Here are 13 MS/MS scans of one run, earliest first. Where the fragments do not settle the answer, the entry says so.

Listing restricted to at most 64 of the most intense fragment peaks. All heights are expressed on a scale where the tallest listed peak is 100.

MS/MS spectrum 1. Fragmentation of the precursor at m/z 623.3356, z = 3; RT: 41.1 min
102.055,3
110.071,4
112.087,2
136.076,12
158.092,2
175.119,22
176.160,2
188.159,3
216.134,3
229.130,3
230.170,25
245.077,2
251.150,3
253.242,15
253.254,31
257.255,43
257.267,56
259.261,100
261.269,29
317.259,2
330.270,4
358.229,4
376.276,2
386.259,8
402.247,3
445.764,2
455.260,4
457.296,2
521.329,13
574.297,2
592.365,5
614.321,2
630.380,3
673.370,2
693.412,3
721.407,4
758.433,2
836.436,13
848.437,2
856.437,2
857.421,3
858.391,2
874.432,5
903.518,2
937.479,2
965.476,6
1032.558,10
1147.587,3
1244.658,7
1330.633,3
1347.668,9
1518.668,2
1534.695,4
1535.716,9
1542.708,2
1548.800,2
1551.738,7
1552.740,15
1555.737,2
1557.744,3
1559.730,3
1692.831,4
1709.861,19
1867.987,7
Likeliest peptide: YK[+229.1629]AEDEQQK[+229.1629]DR
Match probability: 0.99
Annotated peaks: 102.06 E immonium, 112.09 R-NH3 immonium, 136.08 Y immonium, 158.09 y1-NH3, 175.12 y1, 230.17 cleaved tag, 521.33 b2, 574.30 y7(2+), 592.37 b3, 630.38 y3-NH3, 693.41 a4, 721.41 b4, 758.43 y4-NH3, 836.44 b5, 903.52 y5, 937.48 a6, 965.48 b6, 1032.56 y6, 1147.59 y7, 1330.63 y9-NH3, 1347.67 y9, 1867.99 precursor

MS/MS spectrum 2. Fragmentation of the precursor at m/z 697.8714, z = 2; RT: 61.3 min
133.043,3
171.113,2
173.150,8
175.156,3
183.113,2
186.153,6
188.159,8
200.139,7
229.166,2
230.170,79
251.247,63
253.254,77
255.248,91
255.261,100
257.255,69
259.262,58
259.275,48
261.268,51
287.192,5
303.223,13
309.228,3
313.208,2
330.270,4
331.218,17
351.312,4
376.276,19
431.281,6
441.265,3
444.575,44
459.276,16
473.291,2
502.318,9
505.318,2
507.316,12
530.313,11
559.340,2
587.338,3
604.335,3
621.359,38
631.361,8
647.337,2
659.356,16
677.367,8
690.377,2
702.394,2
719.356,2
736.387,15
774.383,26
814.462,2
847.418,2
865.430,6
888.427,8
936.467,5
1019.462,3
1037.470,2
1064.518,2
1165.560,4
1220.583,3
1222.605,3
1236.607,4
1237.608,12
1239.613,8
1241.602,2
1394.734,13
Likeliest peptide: [+229.1629]-TQAEN[+0.9840]NMK[+229.1629]
Match probability: 0.99
Annotated peaks: 230.17 cleaved tag, 303.22 a1, 331.22 b1, 376.28 y1, 431.28 a2, 441.27 b2-H2O, 459.28 b2, 502.32 a3, 507.32 y2, 530.31 b3, 604.34 y3-NH3, 621.36 y3, 631.36 a4, 659.36 b4, 719.36 y4-NH3, 736.39 y4, 774.38 b5, 847.42 y5-H2O, 865.43 y5, 888.43 b6, 936.47 y6, 1019.46 b7, 1064.52 y7, 1394.73 precursor

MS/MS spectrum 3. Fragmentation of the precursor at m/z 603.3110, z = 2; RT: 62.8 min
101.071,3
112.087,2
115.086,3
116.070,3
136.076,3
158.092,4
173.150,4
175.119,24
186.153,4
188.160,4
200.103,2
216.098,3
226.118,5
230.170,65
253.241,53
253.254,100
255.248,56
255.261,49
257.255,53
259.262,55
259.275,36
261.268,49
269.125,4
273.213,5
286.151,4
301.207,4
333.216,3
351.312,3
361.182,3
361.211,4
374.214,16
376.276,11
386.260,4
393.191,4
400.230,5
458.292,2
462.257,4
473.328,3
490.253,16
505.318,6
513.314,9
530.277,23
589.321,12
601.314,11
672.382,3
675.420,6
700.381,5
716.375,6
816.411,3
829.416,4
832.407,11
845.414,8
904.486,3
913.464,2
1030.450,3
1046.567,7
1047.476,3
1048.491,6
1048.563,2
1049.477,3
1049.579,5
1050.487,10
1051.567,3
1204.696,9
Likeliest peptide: [+229.1629]-MEVQN[+0.9840]AQR
Match probability: 0.60
Other contenders: [+229.1629]-MEVQ[+0.9840]NAQR, probability 0.05
The doubt is over which residue is modified.
Annotated peaks (best match): 101.07 Q immonium, 112.09 R-NH3 immonium, 158.09 y1-NH3, 175.12 y1, 230.17 cleaved tag, 286.15 y2-NH3, 333.22 a1, 361.21 b1, 374.21 y3, 462.26 a2, 490.25 b2, 589.32 b3, 716.38 y6, 832.41 b5, 845.41 y7

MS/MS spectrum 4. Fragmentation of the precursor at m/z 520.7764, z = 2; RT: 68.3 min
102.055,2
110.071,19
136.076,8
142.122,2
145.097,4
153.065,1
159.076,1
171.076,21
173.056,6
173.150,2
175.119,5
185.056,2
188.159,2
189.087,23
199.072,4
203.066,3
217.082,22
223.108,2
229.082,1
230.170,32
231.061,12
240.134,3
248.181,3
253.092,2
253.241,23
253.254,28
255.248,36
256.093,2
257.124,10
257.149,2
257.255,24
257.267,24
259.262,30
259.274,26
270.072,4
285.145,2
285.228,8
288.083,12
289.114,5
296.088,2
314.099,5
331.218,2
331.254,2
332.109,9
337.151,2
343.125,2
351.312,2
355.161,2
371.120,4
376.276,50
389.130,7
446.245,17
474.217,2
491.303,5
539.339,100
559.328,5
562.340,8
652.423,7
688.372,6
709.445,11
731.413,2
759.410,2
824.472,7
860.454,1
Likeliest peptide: TDDGIYK[+229.1629]
Match probability: 0.98
Annotated peaks: 136.08 Y immonium, 189.09 a2, 199.07 b2-H2O, 217.08 b2, 230.17 cleaved tag, 288.08 int. DDG, 314.10 b3-H2O, 332.11 b3, 371.12 b4-H2O, 376.28 y1, 389.13 b4, 539.34 y2, 652.42 y3, 709.45 y4, 824.47 y5

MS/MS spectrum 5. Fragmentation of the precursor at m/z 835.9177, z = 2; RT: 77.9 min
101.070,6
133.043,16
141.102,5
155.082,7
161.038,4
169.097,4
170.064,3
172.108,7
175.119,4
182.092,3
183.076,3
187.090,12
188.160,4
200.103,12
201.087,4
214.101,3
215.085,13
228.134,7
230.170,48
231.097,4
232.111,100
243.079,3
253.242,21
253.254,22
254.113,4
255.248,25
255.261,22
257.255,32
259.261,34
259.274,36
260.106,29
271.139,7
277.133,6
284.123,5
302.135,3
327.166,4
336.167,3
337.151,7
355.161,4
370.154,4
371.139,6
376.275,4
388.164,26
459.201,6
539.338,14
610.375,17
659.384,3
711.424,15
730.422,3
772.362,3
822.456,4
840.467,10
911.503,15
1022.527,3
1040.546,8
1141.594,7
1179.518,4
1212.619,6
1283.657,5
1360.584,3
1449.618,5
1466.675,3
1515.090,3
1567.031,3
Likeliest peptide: C[+57.0215]VQAATEAETAK[+229.1629]Y
Match probability: 0.99
Annotated peaks: 101.07 Q immonium, 133.04 a1, 172.11 int. QA-CO, 183.08 int. EA-H2O, 200.10 int. QA, 201.09 int. EA, 228.13 int. VQ, 230.17 cleaved tag, 231.10 int. TE, 232.11 a2, 260.11 b2, 271.14 int. QAA, 284.12 int. ATE-H2O, 302.14 int. ATE, 370.15 b3-H2O, 371.14 b3-NH3, 388.16 b3, 459.20 b4, 539.34 y2, 610.38 y3, 711.42 y4, 822.46 y5-H2O, 840.47 y5, 911.50 y6, 1022.53 y7-H2O, 1040.55 y7, 1141.59 y8, 1212.62 y9, 1283.66 y10

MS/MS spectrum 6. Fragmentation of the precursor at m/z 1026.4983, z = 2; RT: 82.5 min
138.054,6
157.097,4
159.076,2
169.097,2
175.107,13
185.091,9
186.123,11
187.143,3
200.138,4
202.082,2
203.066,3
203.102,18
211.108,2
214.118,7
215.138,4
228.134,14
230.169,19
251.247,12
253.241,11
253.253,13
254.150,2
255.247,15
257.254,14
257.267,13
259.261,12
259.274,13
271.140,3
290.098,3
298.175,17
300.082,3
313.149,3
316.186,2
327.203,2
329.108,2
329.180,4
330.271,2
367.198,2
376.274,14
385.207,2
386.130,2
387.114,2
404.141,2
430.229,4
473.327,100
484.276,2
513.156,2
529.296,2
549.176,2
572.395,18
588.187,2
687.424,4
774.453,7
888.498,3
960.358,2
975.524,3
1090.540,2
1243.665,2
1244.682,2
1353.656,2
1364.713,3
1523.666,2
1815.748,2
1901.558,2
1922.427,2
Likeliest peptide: TTINVGSSDSDSNSDVPK[+229.1629]
Match probability: 0.99
Annotated peaks: 157.10 int. VG, 175.11 a2, 185.09 b2-H2O, 186.12 int. NV-CO, 187.14 int. TI-CO, 200.14 int. IN-CO, 202.08 int. SN, 203.07 int. SD, 203.10 b2, 214.12 int. NV, 215.14 int. TI, 228.13 int. IN, 230.17 cleaved tag, 271.14 int. NVG, 290.10 int. SSD, 298.18 b3-H2O, 316.19 b3, 327.20 int. INV, 329.18 int. TIN, 376.27 y1, 404.14 int. SDSN, 430.23 b4, 473.33 y2, 529.30 b5, 572.40 y3, 687.42 y4, 774.45 y5, 888.50 y6, 975.52 y7

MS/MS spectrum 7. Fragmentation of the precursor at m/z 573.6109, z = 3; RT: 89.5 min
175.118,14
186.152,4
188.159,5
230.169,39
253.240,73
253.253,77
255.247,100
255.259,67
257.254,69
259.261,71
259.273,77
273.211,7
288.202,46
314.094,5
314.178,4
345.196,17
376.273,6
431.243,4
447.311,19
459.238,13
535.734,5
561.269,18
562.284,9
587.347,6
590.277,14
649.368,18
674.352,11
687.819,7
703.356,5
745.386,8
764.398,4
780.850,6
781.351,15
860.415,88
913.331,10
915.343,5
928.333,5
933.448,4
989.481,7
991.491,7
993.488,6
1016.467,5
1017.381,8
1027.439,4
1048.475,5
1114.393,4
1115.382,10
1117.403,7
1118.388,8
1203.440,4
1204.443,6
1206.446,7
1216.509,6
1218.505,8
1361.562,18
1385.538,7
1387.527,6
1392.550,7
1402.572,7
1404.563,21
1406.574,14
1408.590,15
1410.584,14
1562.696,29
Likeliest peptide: [+229.1629]-DNMITEDSDAK[+229.1629] and a sodium ion in place of a proton (+21.982 Da), position not fixed by the fragments
Match probability: 0.40
Annotated peaks: 230.17 cleaved tag, 345.20 b1, 376.27 y1, 431.24 a2, 447.31 y2, 459.24 b2, 562.28 a3, 590.28 b3, 649.37 y4, 687.82 y10(2+), 703.36 b4, 764.40 y5, 1016.47 y7

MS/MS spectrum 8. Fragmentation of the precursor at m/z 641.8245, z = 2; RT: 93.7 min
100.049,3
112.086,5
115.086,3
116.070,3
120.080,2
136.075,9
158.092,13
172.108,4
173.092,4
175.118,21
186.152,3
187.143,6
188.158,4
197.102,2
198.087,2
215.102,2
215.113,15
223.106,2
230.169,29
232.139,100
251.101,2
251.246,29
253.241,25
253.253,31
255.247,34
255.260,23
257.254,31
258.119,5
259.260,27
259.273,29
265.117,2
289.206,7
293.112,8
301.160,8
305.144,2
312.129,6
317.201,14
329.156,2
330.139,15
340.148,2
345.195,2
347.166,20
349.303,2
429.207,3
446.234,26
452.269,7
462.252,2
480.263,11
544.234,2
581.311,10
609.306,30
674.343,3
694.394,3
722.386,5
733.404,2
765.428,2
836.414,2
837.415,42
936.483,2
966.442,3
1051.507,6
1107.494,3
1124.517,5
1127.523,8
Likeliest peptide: [+229.1629]-SYELDVN[+0.9840]GR
Match probability: 0.99
Annotated peaks: 112.09 R-NH3 immonium, 136.08 Y immonium, 158.09 y1-NH3, 175.12 y1, 215.10 int. DV, 215.11 y2-NH3, 230.17 cleaved tag, 232.14 y2, 265.12 int. YE-CO, 289.21 a1, 293.11 int. YE, 317.20 b1, 329.16 y3-H2O, 330.14 y3-NH3, 347.17 y3, 429.21 y4-NH3, 446.23 y4, 452.27 a2, 462.25 b2-H2O, 480.26 b2, 544.23 y5-NH3, 581.31 a3, 609.31 b3, 674.34 y6, 694.39 a4, 722.39 b4, 837.42 b5, 936.48 b6, 966.44 y8, 1051.51 b7

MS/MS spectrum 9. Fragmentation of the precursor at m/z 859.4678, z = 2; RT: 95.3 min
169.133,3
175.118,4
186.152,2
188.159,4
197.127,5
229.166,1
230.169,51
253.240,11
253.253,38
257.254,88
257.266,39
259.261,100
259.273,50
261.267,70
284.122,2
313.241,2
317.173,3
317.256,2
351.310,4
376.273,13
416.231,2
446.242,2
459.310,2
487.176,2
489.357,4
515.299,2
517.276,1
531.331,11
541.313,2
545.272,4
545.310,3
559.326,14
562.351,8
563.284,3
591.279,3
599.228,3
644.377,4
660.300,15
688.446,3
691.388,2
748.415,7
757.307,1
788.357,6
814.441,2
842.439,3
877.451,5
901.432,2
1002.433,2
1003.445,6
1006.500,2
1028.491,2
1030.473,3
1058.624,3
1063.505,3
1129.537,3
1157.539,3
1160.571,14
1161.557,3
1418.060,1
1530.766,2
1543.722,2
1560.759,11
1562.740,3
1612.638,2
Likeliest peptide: [+229.1629]-GEEN[+0.9840]QIEAQIK[+229.1629]
Match probability: 0.80
Annotated peaks: 230.17 cleaved tag, 376.27 y1, 416.23 b2, 489.36 y2, 517.28 a3, 545.27 b3, 660.30 b4, 688.45 y4, 788.36 b5, 901.43 b6, 1030.47 b7, 1058.62 y7

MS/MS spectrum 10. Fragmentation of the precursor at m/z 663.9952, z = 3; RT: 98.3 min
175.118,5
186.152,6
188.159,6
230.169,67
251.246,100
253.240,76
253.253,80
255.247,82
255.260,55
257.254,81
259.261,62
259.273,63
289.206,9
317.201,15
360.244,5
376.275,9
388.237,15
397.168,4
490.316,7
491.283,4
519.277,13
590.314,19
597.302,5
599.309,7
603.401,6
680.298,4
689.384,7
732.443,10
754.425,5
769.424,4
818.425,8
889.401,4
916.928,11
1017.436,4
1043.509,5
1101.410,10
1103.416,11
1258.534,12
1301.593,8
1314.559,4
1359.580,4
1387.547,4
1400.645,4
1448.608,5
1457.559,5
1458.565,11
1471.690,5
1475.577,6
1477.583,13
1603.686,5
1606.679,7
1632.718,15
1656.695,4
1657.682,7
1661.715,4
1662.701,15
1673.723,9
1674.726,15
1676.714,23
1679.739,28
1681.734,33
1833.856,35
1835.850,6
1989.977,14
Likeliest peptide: [+229.1629]-SAMAVEESSDEINK[+229.1629] with a sodium ion in place of a proton (+21.982 Da); the site is not settled
Match probability: 0.40
Annotated peaks: 230.17 cleaved tag, 289.21 a1, 317.20 b1, 360.24 a2, 376.28 y1, 388.24 b2, 490.32 y2, 491.28 a3, 519.28 b3, 590.31 b4, 603.40 y3, 689.38 b5, 754.43 y4, 818.43 b6, 1043.51 y7, 1301.59 y9, 1471.69 y11, 1989.98 precursor

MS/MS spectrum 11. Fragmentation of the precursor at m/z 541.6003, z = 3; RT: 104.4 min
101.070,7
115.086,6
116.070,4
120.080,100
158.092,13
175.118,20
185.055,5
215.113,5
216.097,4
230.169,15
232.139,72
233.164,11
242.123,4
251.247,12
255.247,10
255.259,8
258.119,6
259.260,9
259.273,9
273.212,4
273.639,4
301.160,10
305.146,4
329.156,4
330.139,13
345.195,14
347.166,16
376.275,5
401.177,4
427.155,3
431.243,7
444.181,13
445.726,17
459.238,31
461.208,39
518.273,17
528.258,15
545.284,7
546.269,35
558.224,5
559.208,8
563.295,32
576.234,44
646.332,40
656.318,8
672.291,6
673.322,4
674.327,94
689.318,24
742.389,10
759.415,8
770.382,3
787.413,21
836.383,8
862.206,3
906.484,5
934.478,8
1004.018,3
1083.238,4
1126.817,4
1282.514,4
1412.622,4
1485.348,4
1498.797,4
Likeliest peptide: [+229.1629]-DNSQLFIN[+0.9840]NN[+0.9840]GR
Match probability: 0.98
Annotated peaks: 101.07 Q immonium, 120.08 F immonium, 158.09 y1-NH3, 175.12 y1, 215.11 y2-NH3, 216.10 int. SQ, 230.17 cleaved tag, 232.14 y2, 329.16 y3-H2O, 330.14 y3-NH3, 345.20 b1, 347.17 y3, 431.24 a2, 444.18 y4-NH3, 459.24 b2, 461.21 y4, 518.27 a3, 528.26 b3-H2O, 546.27 b3, 559.21 y5-NH3, 576.23 y5, 646.33 a4, 656.32 b4-H2O, 672.29 y6-NH3, 674.33 b4, 689.32 y6, 759.42 a5, 770.38 b5-NH3, 787.41 b5, 836.38 y7, 906.48 a6, 934.48 b6

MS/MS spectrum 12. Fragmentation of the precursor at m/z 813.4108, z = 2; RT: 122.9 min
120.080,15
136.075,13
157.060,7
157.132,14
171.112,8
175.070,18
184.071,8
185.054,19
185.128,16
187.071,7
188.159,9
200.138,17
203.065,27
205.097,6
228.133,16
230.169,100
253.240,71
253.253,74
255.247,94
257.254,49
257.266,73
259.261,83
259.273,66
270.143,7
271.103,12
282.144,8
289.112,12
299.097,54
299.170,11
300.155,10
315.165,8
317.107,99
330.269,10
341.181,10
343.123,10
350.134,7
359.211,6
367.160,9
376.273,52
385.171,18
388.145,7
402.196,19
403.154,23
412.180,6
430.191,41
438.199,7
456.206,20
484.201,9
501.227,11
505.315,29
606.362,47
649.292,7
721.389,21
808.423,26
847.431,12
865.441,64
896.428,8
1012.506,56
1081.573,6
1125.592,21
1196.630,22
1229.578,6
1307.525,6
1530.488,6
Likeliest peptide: DSNLALFGSDTEK[+229.1629]
Match probability: 0.99
Annotated peaks: 120.08 F immonium, 157.13 int. LA-CO, 175.07 a2, 185.05 b2-H2O, 185.13 int. LA, 200.14 int. NL-CO, 203.07 b2, 205.10 int. FG, 228.13 int. NL, 230.17 cleaved tag, 289.11 a3, 299.10 b3-H2O, 299.17 int. NLA, 315.17 int. SNL, 317.11 b3, 376.27 y1, 402.20 a4, 412.18 b4-H2O, 430.19 b4, 484.20 b5-NH3, 501.23 b5, 505.32 y2, 606.36 y3, 721.39 y4, 808.42 y5, 847.43 y6-H2O, 865.44 y6, 1012.51 y7, 1125.59 y8, 1196.63 y9

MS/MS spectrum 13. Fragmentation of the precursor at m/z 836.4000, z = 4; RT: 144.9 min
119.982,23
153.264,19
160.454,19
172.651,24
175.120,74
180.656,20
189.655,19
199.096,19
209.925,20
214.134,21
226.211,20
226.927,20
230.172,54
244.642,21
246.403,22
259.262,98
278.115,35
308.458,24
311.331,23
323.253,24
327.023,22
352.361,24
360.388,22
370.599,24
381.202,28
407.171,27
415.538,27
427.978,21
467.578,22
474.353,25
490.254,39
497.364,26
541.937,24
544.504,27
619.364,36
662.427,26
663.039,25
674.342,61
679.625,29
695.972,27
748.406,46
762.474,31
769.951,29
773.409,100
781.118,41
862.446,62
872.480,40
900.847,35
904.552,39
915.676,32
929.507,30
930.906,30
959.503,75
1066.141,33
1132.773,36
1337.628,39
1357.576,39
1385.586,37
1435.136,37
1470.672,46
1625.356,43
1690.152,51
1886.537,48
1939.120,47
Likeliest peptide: [+229.1629]-MEPSVVGDC[+57.0215]ETTYNIETDIPNEDQK[+229.1629]
Match probability: 0.90
Annotated peaks: 230.17 cleaved tag, 490.25 b2, 619.36 y3, 674.34 b4, 748.41 y4, 773.41 b5, 862.45 y5, 872.48 b6, 929.51 b7, 959.50 y6

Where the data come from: Sample species: Mytilus galloprovincialis. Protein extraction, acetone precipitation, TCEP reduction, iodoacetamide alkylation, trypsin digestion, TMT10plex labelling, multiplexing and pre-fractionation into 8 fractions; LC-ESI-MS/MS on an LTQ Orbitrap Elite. Protein digestion was performed with trypsin. Instrument for these spectra: LTQ Orbitrap Elite.